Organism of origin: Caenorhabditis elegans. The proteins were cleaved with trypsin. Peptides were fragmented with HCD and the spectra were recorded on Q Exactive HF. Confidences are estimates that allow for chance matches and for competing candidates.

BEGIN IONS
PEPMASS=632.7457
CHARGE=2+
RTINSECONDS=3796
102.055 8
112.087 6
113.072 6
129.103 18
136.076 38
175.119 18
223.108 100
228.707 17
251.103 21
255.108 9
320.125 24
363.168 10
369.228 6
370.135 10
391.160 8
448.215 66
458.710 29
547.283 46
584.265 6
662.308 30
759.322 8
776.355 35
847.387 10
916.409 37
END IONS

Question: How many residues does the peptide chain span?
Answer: Its length is 11 residues.

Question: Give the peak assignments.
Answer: 175.119 [y1 +R], 448.215 [y4 +GSE], 547.283 [y5 +V], 662.308 [y6 +D], 776.355 [y7 +N], 847.387 [y8 +A], 251.103 [b2 +SY], 759.322 [y7-NH3], 916.409 [y9-H3PO4], 458.710 [y9-H3PO4^2+], 320.125 [b3-H3PO4], 391.160 [b4-H3PO4], 223.108 [a2], 102.055 [imm E], 112.087 [imm R-NH3], 136.076 [imm Y]

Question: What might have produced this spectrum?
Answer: SYS[+79.9663]ANDVGSER
Match confidence: 99%